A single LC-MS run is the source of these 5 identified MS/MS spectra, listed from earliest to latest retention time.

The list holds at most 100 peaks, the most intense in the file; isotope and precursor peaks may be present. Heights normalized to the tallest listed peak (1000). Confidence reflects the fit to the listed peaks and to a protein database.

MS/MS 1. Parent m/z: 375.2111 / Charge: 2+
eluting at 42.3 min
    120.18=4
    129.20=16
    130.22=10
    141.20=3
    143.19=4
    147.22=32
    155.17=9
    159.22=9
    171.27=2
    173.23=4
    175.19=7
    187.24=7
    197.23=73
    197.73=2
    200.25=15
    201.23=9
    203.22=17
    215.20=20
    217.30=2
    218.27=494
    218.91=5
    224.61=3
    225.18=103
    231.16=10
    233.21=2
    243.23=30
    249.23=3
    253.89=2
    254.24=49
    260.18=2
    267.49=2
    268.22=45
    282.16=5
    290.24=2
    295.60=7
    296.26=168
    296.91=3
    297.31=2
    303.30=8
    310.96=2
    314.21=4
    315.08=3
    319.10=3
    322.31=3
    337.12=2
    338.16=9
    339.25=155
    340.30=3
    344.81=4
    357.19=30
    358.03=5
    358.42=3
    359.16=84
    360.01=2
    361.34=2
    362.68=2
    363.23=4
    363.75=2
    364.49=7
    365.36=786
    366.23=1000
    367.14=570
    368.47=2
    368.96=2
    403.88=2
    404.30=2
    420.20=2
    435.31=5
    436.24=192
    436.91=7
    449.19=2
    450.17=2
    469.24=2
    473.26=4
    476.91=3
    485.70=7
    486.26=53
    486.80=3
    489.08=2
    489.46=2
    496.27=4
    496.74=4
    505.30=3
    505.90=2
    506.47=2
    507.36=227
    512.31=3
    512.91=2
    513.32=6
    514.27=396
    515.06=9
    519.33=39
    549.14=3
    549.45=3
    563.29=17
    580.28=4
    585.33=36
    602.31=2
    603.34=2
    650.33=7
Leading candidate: ELAAFAK
Assignment confidence: 0.99
Modifications: none
Precursor mass error: -5.7 ppm
Intensity explained: 71%
Neutral mass: 748.408 Da
Peaks accounted for:
147.22 y1 +K
218.27 y2 +A
365.36 y3 +F
436.24 y4 +A
507.36 y5 +A
254.24 y5^2
243.23 b2 +EL
225.18 b2-18
296.26 b3-18
514.27 b5-18
585.33 b6-18
366.23 parent-18^2

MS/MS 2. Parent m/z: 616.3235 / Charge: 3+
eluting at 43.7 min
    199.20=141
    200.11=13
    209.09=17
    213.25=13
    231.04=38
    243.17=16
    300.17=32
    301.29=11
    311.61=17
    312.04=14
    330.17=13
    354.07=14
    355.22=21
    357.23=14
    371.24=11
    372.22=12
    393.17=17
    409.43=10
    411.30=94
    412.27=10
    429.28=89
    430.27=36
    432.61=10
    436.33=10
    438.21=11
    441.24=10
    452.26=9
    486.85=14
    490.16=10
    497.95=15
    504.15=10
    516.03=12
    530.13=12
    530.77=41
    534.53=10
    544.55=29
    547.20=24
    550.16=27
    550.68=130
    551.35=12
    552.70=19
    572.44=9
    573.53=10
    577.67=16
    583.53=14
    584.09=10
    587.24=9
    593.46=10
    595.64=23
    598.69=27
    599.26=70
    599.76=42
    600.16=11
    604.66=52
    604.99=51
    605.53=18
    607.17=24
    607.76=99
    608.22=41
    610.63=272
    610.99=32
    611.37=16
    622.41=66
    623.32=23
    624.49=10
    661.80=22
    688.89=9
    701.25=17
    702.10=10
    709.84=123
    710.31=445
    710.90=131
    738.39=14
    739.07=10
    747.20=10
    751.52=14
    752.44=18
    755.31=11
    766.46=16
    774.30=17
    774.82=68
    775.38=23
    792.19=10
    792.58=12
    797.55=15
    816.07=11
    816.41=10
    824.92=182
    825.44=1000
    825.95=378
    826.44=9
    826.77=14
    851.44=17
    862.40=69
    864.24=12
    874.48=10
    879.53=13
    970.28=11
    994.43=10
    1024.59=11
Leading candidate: VVTEPTQVNGAEPAVAHK
Assignment confidence: 0.99
Modifications: none
Precursor mass error: -5.3 ppm
Intensity explained: 27%
Neutral mass: 1845.949 Da
Peaks accounted for:
355.22 y3 +AHK
622.41 y6 +PAV
610.99 y12^2
710.31 y14^2 +PT
824.92 y16^2 +TE
550.68 y16^3
199.20 b2 +VV
300.17 b3 +T
429.28 b4 +E
411.30 b4-18
412.27 b4-18 iso1
430.27 b4 iso1
623.32 y6 iso1

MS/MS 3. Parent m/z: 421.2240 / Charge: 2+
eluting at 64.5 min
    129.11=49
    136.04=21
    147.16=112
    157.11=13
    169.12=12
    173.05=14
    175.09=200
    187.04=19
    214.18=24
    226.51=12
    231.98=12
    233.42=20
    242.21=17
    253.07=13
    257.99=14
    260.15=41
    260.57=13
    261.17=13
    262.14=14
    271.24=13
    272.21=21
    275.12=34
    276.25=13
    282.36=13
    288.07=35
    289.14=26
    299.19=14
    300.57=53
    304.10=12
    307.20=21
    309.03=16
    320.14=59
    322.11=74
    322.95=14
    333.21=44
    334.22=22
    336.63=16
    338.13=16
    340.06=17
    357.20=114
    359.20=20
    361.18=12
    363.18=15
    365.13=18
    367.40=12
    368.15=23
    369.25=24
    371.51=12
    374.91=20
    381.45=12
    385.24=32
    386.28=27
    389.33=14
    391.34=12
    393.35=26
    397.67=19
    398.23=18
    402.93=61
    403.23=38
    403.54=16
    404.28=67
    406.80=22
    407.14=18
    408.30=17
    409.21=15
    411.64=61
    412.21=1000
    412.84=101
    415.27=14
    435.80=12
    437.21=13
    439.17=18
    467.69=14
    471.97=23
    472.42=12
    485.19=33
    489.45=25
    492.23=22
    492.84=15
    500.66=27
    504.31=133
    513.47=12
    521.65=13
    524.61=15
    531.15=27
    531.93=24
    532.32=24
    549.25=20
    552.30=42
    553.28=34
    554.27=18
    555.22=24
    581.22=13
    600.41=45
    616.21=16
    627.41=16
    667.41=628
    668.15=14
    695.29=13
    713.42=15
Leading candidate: SSYFPLK
Assignment confidence: 0.95
Modifications: none
Precursor mass error: -5.6 ppm
Intensity explained: 55%
Neutral mass: 840.433 Da
Peaks accounted for:
260.15 y2 +LK
357.20 y3 +P
504.31 y4 +F
667.41 y5 +Y
175.09 b2 +SS
485.19 b4 +YF
129.11 y1-18
320.14 b3-18
147.16 y1 or a2
412.21 parent-18^2
136.04 imm(Y)

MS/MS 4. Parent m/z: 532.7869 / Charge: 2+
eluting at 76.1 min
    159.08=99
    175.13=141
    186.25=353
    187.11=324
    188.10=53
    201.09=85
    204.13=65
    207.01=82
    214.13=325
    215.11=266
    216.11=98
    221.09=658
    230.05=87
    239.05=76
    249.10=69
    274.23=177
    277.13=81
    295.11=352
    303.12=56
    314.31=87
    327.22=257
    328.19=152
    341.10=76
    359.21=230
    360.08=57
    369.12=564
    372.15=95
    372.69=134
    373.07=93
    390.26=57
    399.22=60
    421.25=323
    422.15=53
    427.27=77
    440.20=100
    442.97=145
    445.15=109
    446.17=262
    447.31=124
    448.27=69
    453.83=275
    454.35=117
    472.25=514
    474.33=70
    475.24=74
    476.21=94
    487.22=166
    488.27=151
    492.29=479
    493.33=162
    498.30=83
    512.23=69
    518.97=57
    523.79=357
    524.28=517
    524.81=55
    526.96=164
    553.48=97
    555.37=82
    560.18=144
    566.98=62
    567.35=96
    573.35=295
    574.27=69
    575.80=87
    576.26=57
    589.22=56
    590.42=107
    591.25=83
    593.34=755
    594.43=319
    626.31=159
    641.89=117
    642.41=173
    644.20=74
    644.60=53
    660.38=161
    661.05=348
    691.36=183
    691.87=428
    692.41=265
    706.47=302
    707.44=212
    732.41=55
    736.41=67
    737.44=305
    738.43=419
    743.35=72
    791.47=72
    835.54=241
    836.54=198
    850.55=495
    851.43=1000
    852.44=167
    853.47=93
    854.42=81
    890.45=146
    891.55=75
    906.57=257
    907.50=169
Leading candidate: SAAELTAFVR
Assignment confidence: 0.99
Modifications: none
Precursor mass error: -6.5 ppm
Intensity explained: 33%
Neutral mass: 1063.559 Da
Peaks accounted for:
175.13 y1 +R
274.23 y2 +V
421.25 y3 +F
492.29 y4 +A
593.34 y5 +T
706.47 y6 +L
835.54 y7 +E
906.57 y8 +A
453.83 y8^2
159.08 b2 +SA
230.05 b3 +A
359.21 b4 +E
472.25 b5 +L
573.35 b6 +T
644.20 b7 +A
791.47 b8 +F
890.45 b9 +V
474.33 y4-18
475.24 y4-17
576.26 y5-17
341.10 b4-18
555.37 b6-18
626.31 b7-18
523.79 parent-18^2
360.08 b4 iso1
422.15 y3 iso1
493.33 y4 iso1
574.27 b6 iso1
594.43 y5 iso1
891.55 b9 iso1
907.50 y8 iso1

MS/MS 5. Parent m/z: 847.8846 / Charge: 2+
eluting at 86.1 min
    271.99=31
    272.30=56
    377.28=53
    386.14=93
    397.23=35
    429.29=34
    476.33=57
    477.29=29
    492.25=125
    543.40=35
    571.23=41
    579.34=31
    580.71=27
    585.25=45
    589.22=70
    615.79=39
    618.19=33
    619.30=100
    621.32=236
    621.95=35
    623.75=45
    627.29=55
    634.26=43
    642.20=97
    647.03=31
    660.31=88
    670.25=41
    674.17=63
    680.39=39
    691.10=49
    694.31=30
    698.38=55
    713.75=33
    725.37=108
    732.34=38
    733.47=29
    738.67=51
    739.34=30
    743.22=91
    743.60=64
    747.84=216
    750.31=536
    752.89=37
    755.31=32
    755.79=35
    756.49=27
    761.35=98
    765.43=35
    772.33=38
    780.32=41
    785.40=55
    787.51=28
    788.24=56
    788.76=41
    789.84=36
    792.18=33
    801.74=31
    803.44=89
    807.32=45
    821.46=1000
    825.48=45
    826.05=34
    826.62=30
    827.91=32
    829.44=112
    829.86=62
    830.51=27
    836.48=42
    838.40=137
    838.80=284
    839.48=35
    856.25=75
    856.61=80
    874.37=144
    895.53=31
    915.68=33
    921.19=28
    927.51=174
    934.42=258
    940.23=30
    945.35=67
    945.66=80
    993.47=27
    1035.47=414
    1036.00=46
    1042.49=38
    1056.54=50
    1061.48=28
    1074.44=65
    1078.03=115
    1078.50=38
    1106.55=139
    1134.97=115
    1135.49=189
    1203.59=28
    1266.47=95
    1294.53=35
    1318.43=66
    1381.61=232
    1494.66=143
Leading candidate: TVIDC(cam)ATLAEEDMAR
Assignment confidence: 0.99
Modifications: carbamidomethylation on C5
Precursor mass error: -6.2 ppm
Intensity explained: 55%
Neutral mass: 1693.755 Da
Peaks accounted for:
377.28 y3 +MAR
492.25 y4 +D
621.32 y5 +E
750.31 y6 +E
821.46 y7 +A
934.42 y8 +L
1035.47 y9 +T
1106.55 y10 +A
1266.47 y11 +C(cam)
1381.61 y12 +D
1494.66 y13 +I
747.84 y13^2
429.29 b4
589.22 b5 +C(cam)
660.31 b6 +A
761.35 b7 +T
874.37 b8 +L
1074.44 b10 +AE
1203.59 b11 +E
732.34 y6-18
571.23 b5-18
642.20 b6-18
927.51 b9-18
1056.54 b10-18
838.80 parent-18^2

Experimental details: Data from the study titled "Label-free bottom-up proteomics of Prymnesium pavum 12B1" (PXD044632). This sample is of Prymnesium parvum origin. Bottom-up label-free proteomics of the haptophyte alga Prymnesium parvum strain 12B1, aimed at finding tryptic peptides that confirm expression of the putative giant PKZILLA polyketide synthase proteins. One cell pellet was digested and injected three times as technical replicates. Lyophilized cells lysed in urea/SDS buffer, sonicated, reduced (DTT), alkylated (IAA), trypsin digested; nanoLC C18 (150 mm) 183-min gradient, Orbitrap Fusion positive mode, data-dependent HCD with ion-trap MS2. Sample details: strain: 12B1; material: lyophilized cell pellet; extract: tryptic peptides (urea/SDS lysate). Protein digestion was performed with trypsin. Precursors were fragmented using CID; instrument: Orbitrap Fusion. MS2 resolution: low (0.5 m/z tolerance).